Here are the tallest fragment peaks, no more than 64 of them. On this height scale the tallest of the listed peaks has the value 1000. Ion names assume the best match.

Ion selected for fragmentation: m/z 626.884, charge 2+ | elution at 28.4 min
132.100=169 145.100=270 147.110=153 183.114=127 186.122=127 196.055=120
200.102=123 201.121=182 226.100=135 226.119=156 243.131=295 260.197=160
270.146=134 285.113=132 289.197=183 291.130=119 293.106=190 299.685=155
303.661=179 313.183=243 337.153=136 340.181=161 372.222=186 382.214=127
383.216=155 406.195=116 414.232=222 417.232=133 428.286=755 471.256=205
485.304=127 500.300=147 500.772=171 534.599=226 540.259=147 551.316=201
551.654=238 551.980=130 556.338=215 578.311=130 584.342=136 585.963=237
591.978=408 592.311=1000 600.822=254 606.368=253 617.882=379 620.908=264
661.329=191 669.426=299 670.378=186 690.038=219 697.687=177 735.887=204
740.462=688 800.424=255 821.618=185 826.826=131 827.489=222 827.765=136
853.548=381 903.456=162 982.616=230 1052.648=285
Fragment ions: y(4)+ (428.286) | y(7)+ (740.462) | y(8)+ (853.548) | prec-H2O++ (617.882) | y(6)+ (669.426) | y(10)+ (1052.648) | int. AQI (313.183) | int. TAQI (414.232) | y(5)+ (556.338) | b(2)+ (201.121) | y(2)+ (260.197) | y(1)+ (147.110) | b(6)+ (584.342) | b(2)-H2O+ (183.114) | b(4)-H2O+ (382.214)
ID: VTAQIALQPALK
Match probability: 0.99
Modifications: none
Formula: C57H101N15O16
Theoretical neutral mass: 1251.7551 Da
Matched intensity: 31%
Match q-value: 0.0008
Protein: Superoxide dismutase [Mn], mitochondrial (SOD2, P04179)
Precursor neutral mass: 1251.753 Da
Peptide ends: one end was not made by the enzyme
Residues the ladder does not order: V1-T2, A3-Q4, P9-A10

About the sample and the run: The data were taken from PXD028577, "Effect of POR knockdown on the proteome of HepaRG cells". Sampled organism(s): Homo sapiens. Sample details: strain: HepaRG; material: differentiated HepaRG cells. The protease used was trypsin. Which instrument? 6550 iFunnel Q-TOF LC/MS.